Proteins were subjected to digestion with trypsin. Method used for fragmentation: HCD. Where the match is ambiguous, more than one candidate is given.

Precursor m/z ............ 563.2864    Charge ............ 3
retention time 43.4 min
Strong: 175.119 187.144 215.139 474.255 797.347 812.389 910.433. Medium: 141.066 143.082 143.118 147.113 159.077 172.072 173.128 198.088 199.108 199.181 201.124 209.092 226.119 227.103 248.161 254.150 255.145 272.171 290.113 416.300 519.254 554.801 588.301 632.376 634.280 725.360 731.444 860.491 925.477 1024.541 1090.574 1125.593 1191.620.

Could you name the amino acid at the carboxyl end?
It is arginine (R).

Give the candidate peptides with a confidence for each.
AAQPETTEEVTDLKR [very high]

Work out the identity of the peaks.
* 175.119 = y1
* 1191.620 = y10
* 632.376 = y5
* 143.082 = b2
* 860.491 = y7
* 416.300 = y3
* 1090.574 = y9
* 731.444 = y6
Likely interfering peptide: ASGNYATVISHNPETK (3+, m/z 563.61): y1 147.113, b2 159.077, y2 248.161, y4 474.255, y5 588.301, y6 725.360, y7 812.389, y8 925.477, y9 1024.541, y10 1125.593